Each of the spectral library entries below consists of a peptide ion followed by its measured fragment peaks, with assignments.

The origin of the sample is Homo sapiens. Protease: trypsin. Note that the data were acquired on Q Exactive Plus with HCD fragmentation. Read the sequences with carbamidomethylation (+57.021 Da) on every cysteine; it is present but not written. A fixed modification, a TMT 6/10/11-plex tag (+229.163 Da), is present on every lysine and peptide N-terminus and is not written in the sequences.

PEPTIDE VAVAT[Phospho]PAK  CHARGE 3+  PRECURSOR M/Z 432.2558
139.0862 6
141.1018 7 (internal PA-28)
153.1018 11
155.0811 5
167.0810 6
169.0967 3 (internal PA)
181.0966 13
209.0914 4
224.1387 10
230.1695 31 (intact tag)
272.6855 24 (y3^2)
285.6932 7
301.2426 12 (a1)
313.2142 4
314.2038 4 (y4-98^2)
319.1960 6
328.2012 3
329.2373 27 (b1)
349.7219 5 (y5-98^2)
361.7401 20
372.2791 6 (a2)
376.2742 54 (y1)
399.2706 3
400.2743 100 (b2)
446.3076 3
447.3113 99 (y2)
457.2956 6
471.3477 15 (a3)
498.3391 3
499.3425 93 (b3)
516.3691 4
542.3841 3 (a4)
544.3640 38 (y3)
570.3793 33 (b4)
611.3692 5
627.4006 7 (y4-98)
627.4371 2
653.4161 26 (b5-98)
655.3953 4
698.4378 5 (y5-98)
Match confidence: 99%